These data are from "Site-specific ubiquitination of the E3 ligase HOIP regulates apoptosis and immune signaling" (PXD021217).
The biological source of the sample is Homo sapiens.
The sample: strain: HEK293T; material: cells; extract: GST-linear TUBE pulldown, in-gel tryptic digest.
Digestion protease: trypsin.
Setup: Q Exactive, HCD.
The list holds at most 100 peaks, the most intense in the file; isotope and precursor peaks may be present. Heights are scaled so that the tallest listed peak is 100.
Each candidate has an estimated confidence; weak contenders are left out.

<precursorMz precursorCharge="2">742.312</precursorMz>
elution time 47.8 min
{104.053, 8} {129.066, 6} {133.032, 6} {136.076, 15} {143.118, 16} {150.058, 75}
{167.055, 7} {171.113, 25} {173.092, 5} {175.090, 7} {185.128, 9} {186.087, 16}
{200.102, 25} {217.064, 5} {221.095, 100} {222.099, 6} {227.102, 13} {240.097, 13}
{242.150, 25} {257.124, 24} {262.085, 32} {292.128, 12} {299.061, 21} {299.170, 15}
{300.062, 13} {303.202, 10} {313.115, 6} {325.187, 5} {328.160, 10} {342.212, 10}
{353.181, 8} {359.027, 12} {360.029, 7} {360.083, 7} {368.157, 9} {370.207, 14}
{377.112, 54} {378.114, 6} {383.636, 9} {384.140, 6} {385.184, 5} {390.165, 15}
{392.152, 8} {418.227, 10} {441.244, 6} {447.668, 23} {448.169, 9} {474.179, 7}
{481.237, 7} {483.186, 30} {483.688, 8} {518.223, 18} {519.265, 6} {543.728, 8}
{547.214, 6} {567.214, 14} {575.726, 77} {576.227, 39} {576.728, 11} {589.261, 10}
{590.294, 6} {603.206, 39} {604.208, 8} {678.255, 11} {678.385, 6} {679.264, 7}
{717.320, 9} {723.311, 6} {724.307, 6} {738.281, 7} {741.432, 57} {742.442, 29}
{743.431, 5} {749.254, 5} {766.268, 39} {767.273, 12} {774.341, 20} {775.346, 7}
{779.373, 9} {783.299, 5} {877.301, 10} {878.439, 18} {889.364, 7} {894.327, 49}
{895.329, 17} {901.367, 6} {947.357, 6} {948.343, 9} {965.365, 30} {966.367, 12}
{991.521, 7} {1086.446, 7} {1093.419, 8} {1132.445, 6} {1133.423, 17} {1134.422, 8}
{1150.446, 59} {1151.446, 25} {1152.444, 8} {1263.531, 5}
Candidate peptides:
1) M[+15.9949]NDPEYQAQGLAM: 99%
PTMs: oxidation on M1
Formula: C61H94N16O23S2
Monoisotopic mass: 1482.6119 Da
Intensity explained: 59%
Protein's organism: Homo sapiens
Cleavage: one end was not made by the enzyme
Order not shown by the fragments: M1-N2, P4-E5
Peak identities:
150.06: y1
221.10: y2
590.29: y6
262.09: b2
377.11: b3
603.21: b5
766.27: b6
894.33: b7
965.37: b8
1093.42: b9
1150.45: b10
1263.53: b11
313.12: b3-CH4SO
360.08: b3-NH3
877.30: b7-NH3
901.37: b8-CH4SO
947.36: b8-H2O
948.34: b8-NH3
1086.45: b10-CH4SO
1133.42: b10-NH3
143.12: internal GL-CO
171.11: internal GL
185.13: internal LA
186.09: internal QG
200.10: internal QA
227.10: internal PE
242.15: internal GLA
257.12: internal AQG
292.13: internal YQ
299.17: internal QGL
328.16: internal QAQ
370.21: internal AQGL
385.18: internal QAQG
390.17: internal PEY
518.22: internal PEYQ
589.26: internal PEYQA
717.32: internal PEYQAQ
104.05: M immonium
136.08: Y immonium
222.10: y2+i
378.11: b3+i
604.21: b5+i
767.27: b6+i
895.33: b7+i
966.37: b8+i
1134.42: b10-NH3+i
1151.45: b10+i
1152.44: b10+2i